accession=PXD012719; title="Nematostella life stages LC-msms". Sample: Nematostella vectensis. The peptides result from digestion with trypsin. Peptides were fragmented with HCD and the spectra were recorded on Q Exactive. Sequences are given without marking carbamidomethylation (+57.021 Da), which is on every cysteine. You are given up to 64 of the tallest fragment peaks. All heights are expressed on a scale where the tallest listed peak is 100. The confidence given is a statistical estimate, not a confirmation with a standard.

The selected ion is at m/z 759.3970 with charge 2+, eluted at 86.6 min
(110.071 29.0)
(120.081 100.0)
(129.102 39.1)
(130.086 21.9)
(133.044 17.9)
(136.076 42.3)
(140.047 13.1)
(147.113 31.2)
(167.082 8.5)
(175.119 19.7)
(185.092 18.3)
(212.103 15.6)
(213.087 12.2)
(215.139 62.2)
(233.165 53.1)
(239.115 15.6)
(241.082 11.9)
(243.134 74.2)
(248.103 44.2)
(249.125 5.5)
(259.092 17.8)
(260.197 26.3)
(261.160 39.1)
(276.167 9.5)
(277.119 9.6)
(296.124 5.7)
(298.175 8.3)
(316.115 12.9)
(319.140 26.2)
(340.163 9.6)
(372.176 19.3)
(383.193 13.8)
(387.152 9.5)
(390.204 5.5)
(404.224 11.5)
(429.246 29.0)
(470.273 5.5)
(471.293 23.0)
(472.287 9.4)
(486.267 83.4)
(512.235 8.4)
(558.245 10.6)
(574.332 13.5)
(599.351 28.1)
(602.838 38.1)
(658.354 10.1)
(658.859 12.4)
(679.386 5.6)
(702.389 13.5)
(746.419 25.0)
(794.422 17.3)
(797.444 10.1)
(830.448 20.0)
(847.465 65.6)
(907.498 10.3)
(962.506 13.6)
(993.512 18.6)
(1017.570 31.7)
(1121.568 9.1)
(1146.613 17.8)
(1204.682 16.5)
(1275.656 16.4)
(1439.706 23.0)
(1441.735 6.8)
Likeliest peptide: LEEEGITFIGPNAK
Confidence: near certain, 99%
Other possibilities: n/a
Elemental formula: C68H108N16O23
Error: +1.4 ppm
Share of listed intensity explained: 58%
Backbone bonds with an ion: 10 of 13
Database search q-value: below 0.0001
Source protein: Propionyl-CoA carboxylase alpha chain, mitochondrial (NEMVEDRAFT_v1g171935, A7SLP5)
Taxon: Nematostella vectensis
Observed mass: 1516.779 Da
Labelled peaks: y1 = 147.113, y4 = 429.246, y5 = 486.267, y6 = 599.351, y7 = 746.419, y8 = 847.465, y10 = 1017.570, y11 = 1146.613, y12 = 1275.656, b2 = 243.134, b3 = 372.176, b5 = 558.245, y1-18 = 129.102, y1-17 = 130.086, y8-17 = 830.448, a2 = 215.139, internal PN = 212.103, internal FI-28 = 233.165, internal EE-18 = 241.082, internal TF = 249.125, internal EE = 259.092, internal FI = 261.160, internal EEG = 316.115, internal GPNA = 340.163, immonium F = 120.081